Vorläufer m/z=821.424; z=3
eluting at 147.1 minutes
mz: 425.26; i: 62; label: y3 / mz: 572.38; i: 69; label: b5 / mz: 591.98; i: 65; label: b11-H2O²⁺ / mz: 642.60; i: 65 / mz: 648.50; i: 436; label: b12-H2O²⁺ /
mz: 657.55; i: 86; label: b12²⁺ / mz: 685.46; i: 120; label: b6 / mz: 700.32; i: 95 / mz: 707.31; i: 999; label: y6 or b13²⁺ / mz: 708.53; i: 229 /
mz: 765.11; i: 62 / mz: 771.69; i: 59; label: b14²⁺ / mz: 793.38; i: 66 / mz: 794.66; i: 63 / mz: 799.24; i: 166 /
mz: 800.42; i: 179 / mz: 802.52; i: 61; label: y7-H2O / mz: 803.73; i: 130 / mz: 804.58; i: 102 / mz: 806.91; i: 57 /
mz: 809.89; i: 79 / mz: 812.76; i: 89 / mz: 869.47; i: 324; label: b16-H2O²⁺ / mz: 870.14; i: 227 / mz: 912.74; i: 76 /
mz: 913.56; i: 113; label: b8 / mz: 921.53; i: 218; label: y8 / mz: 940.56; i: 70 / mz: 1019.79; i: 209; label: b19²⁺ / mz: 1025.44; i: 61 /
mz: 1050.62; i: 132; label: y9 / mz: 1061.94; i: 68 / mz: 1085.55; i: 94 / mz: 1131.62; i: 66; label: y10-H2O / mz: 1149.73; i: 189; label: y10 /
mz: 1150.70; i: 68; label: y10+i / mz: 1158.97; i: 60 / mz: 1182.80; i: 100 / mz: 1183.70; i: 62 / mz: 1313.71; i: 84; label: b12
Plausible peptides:
1) (carb)-AKDDVIEVEGTIVETLPNAMFK (30%)
2) AK(carb)DDVIEVEGTIVETLPNAMFK (5%)
Same sequence; the site is what is uncertain.

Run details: The sample material stems from Bacillus subtilis subsp. subtilis str. 168. Sample details: strain: 168 trp+; material: cells; extract: Lys-C digest; method: LTQ Orbitrap Elite, CID. The experiment used CID for fragmentation. Expect fragment mass errors of up to 0.5 m/z.